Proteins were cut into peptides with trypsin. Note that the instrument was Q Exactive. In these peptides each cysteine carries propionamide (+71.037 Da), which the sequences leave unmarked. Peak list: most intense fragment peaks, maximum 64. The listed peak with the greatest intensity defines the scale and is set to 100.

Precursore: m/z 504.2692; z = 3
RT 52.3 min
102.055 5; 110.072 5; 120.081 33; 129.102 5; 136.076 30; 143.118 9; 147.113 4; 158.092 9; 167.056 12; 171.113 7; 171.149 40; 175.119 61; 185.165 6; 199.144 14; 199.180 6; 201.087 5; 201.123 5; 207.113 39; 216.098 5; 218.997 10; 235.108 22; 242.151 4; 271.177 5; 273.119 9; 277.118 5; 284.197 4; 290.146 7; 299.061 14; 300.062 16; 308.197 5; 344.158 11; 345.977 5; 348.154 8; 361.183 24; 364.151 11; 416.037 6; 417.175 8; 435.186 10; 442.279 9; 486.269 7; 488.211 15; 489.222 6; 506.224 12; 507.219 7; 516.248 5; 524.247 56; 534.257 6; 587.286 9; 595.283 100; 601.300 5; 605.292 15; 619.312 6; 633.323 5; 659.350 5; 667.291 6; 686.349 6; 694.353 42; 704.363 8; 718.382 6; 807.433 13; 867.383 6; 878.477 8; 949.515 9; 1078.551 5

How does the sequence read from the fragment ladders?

Precursor neutral mass is 1509.786 Da (m/z 504.2692, charge state 3+).

Take water plus a proton (19.018) as the start and read the y series from the C-terminus:
y1 175.119: +156.101 = R
y2 290.146: +115.027 = D
y3 361.183: +71.037 = A
y4 524.247: +163.064 = Y
y5 595.283: +71.036 = A
y6 694.353: +99.070 = V
y7 807.433: +113.080 = L/I
y8 878.477: +71.044 = A
y9 949.515: +71.038 = A
y10 1078.551: +129.036 = E
From the last y ion to the whole peptide (MH+): 432.24 = unidentified residues

b ladder (N-terminus first), start = proton (1.007):
b2 199.144: +198.137 = perhaps V + V
b? 633.323: +434.179 = unidentified residues
b? 704.363: +71.040 = A

b 199.144 plus y 1078.551 differs from the neutral mass plus two protons by 234.11 = tentatively A + Y, or F + S, or H + P, order unknown

Putting the steps together: <198.137><234.11>EAALVAYADR. This is not a full sequence. L is written for L/I.

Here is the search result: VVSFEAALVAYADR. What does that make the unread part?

- VV: calculated 198.137, observed 198.137
- SF: calculated 234.100, observed 234.11
Peptide mass: 1509.783 Da (calculated).

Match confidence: 99%
Interpreted peaks:
* 102.055 = Imm-E
* 120.081 = Imm-F
* 136.076 = Imm-Y
* 143.118 = VA-CO internal
* 158.092 = y1-NH3
* 171.113 = VA internal
* 171.149 = a2
* 175.119 = y1
* 199.144 = b2
* 201.087 = EA internal
* 207.113 = SF-CO internal
* 235.108 = SF internal
* 273.119 = y2-NH3
* 277.118 = FE internal
* 284.197 = ALV internal
* 290.146 = y2
* 344.158 = y3-NH3
* 348.154 = FEA internal
* 361.183 = y3
* 364.151 = SFE internal
* 435.186 = SFEA internal
* 507.219 = y4-NH3
* 524.247 = y4
* 595.283 = y5
* 633.323 = b6
* 686.349 = b7-H2O
* 694.353 = y6
* 704.363 = b7
* 807.433 = y7
* 878.477 = y8
* 949.515 = y9
* 1078.551 = y10